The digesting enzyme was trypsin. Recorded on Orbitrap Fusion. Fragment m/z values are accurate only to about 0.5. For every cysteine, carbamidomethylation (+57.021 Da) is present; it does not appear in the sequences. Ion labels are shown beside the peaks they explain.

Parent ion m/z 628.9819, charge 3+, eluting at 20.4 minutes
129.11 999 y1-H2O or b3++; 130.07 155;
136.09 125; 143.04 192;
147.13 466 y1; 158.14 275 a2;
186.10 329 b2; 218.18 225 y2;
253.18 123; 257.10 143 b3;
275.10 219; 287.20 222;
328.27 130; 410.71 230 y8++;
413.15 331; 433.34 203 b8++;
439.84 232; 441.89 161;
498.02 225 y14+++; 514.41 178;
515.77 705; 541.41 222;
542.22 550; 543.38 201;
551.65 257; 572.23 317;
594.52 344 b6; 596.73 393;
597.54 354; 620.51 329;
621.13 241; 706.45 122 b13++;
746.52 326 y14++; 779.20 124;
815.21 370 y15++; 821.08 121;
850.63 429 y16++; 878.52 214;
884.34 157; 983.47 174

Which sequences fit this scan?
  NAAHAERDAEFKANAAAK (prob. 99%)

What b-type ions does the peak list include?
b2, b3, b6, b8 and b13.

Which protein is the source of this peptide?
Uncharacterized protein MSMEG_2731/MSMEI_2664 (MSMEG_2731, A0QVX6), residues 316 to 333.

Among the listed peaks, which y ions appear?
y1, y2, y8, y14, y15 and y16.